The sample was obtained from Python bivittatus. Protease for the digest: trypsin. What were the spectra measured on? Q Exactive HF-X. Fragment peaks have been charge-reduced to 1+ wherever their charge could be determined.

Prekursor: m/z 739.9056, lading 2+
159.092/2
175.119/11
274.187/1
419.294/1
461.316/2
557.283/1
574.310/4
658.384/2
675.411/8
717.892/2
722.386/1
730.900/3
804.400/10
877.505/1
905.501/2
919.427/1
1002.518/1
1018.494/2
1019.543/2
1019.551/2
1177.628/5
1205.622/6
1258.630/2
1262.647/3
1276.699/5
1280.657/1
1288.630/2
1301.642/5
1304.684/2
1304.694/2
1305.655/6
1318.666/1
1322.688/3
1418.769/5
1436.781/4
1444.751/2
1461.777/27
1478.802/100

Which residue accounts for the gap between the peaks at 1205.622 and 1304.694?
gap=99.072; residue=valine (V); residue mass=99.068

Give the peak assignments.
parent at 1478.802, y1 at 175.119, y6 at 804.400, b3 at 675.411, b7 at 1205.622, a7 at 1177.628, a8 at 1276.699, y4 at 574.310, parent-H2O 2+ at 730.900, b5 at 905.501, immonium W at 159.092, b8 at 1304.694, b6 at 1019.543, y8 at 1018.494, b3-NH3 at 658.384, b1 at 461.316, y7 at 919.427, b6-NH3 at 1002.518, a5 at 877.505, y4-NH3 at 557.283, y2 at 274.187

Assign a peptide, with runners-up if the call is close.
[TMTpro]-RVDTENWVR
Estimated confidence: very strong, 99%